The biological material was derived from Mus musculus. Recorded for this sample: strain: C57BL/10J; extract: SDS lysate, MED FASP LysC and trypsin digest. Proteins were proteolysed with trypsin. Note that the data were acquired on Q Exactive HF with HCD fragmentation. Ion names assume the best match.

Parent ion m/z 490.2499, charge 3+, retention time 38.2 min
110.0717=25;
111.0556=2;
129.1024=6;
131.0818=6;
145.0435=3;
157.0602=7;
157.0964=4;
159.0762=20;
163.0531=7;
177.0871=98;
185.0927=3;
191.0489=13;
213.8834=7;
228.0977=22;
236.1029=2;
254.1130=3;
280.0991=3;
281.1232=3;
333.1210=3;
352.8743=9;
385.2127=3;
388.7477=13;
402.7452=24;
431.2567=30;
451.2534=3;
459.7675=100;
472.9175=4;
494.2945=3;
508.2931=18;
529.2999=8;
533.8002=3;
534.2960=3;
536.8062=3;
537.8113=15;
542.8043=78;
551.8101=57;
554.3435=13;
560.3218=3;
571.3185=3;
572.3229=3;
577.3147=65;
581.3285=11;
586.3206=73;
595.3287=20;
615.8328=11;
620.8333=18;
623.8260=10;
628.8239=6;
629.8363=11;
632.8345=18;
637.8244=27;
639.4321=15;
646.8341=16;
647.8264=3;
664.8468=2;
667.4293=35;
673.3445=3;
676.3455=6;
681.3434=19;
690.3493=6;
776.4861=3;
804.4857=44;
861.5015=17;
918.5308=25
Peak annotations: 177.0871 is y2 | 280.0991 is y3 | 554.3435 is b5 | 667.4293 is b6 | 804.4857 is b7 | 402.7452 is b7++ | 861.5015 is b8 | 431.2567 is b8++ | 918.5308 is b9 | 459.7675 is b9++ | 508.2931 is b10++ | 551.8101 is b11++ | 595.3287 is b12++ | 646.8341 is b13++ | 690.3493 is b14++ | 159.0762 is y2-H2O | 647.8264 is y14-H2O++ | 451.2534 is b9-NH3++ | 542.8043 is b11-H2O++ | 586.3206 is b12-H2O++ | 637.8244 is b13-H2O++ | 681.3434 is b14-H2O++ | 639.4321 is a6 | 776.4861 is a7 | 157.0964 is int PS-CO | 163.0531 is int SC-CO | 185.0927 is int PS | 191.0489 is int SC | 110.0717 is Imm-H
Proposed peptide: RVLGQLHGGPSSCSA [99%]
PTMs: none | Elemental formula: C60H101N21O20S | Precursor mass error: +1.8 ppm | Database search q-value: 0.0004 | Specificity: one end was not made by the enzyme | Order not shown by the fragments: R1-Q5